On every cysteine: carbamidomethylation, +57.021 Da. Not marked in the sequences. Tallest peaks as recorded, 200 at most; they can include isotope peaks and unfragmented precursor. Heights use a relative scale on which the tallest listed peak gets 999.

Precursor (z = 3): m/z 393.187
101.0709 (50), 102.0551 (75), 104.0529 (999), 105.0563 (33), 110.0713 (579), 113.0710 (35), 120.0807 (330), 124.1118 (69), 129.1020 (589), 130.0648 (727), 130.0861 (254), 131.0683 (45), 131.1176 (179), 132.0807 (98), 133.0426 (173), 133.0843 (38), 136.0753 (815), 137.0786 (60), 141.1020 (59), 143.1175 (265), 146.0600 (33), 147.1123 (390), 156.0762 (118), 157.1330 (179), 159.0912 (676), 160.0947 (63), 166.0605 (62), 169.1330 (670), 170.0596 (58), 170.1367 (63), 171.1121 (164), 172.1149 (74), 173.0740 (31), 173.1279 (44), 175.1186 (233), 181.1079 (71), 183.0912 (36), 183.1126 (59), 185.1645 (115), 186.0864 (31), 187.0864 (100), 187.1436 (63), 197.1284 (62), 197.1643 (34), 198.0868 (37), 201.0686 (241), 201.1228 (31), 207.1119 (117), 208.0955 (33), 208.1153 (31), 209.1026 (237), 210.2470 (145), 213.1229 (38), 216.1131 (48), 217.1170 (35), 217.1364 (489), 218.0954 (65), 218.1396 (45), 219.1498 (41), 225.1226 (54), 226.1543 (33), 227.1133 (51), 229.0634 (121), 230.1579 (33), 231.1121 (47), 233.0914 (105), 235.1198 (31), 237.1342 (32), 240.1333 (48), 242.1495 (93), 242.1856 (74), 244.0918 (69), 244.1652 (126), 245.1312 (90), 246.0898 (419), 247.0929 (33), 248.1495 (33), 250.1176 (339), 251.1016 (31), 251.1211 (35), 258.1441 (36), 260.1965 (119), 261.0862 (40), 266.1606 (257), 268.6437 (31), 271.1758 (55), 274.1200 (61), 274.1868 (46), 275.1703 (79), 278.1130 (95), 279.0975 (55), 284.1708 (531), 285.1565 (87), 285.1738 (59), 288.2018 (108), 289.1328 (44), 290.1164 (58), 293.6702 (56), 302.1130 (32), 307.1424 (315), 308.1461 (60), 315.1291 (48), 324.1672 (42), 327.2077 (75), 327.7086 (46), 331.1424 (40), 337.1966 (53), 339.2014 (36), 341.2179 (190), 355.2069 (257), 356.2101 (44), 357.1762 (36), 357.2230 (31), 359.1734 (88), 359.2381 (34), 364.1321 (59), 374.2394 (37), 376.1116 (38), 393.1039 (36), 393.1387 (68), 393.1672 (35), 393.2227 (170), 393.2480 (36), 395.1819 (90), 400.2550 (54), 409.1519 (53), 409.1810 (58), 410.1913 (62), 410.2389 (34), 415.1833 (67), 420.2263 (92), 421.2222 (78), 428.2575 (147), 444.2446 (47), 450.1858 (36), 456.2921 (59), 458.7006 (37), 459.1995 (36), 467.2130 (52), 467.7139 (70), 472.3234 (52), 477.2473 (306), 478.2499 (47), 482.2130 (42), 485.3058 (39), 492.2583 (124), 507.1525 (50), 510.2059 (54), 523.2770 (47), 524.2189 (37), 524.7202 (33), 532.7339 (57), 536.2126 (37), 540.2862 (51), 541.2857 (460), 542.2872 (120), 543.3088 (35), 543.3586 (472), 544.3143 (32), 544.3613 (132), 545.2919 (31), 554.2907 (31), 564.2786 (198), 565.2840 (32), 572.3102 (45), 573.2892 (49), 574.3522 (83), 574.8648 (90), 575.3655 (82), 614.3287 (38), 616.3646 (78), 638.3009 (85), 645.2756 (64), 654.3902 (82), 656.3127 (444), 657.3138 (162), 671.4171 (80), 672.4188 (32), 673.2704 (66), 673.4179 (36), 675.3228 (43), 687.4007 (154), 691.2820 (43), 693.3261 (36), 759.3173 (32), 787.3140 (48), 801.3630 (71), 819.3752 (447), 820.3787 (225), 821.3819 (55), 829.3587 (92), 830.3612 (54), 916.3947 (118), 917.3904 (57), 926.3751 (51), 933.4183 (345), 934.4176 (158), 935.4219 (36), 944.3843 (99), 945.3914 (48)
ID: IMNYDWAHK (secure, 99%)
Modified residues: none; Molecular formula: C54H76N14O14S; Monoisotopic mass: 1176.5386 Da; Share of listed intensity explained: 42%; Cleavages seen: 8 of 8; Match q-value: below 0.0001; Stretches of unproven order: none
Assignments:
147.1123 → y1
284.1708 → y2
355.2069 → y3
541.2857 → y4
656.3127 → y5
819.3752 → y6
410.1913 → y6^2+
933.4183 → y7
467.2130 → y7^2+
532.7339 → y8^2+
245.1312 → b2
359.1734 → b3
129.1020 → y1-H2O
130.0861 → y1-NH3
266.1606 → y2-H2O
337.1966 → y3-H2O
523.2770 → y4-H2O
638.3009 → y5-H2O
801.3630 → y6-H2O
916.3947 → y7-NH3
458.7006 → y7-NH3^2+
524.2189 → y8-NH3^2+
217.1364 → a2
393.1387 → NYD internal
395.1819 → WAH internal
409.1519 → MNY internal
510.2059 → DWAH internal
536.2126 → YDWA internal
104.0529 → M immonium
110.0713 → H immonium
136.0753 → Y immonium
159.0912 → W immonium
105.0563 → M immonium isotope
137.0786 → Y immonium isotope
160.0947 → W immonium isotope
218.1396 → a2 isotope
285.1738 → y2 isotope
356.2101 → y3 isotope
459.1995 → y7-NH3^2+ isotope
524.7202 → y8-NH3^2+ isotope
542.2872 → y4 isotope
657.3138 → y5 isotope
820.3787 → y6 isotope
821.3819 → y6 2nd isotope
917.3904 → y7-NH3 isotope
934.4176 → y7 isotope
935.4219 → y7 2nd isotope
Probable co-eluting peptide: KLGEWSGLCK [z=3] - b2 242.1856, y2 307.1424, y3 420.2263, y4 477.2473, y5 564.2786, b5 614.3287

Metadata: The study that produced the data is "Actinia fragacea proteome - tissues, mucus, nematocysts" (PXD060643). Sampled organism(s): Actinia fragacea. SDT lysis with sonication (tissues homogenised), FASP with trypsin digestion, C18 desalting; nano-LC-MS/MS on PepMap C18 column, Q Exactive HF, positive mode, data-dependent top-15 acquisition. Recorded for this sample: material: nematocysts; extract: SDT buffer protein extract, trypsin digest. Peptides were generated by digestion with trypsin. For these measurements the instrument was Q Exactive HF.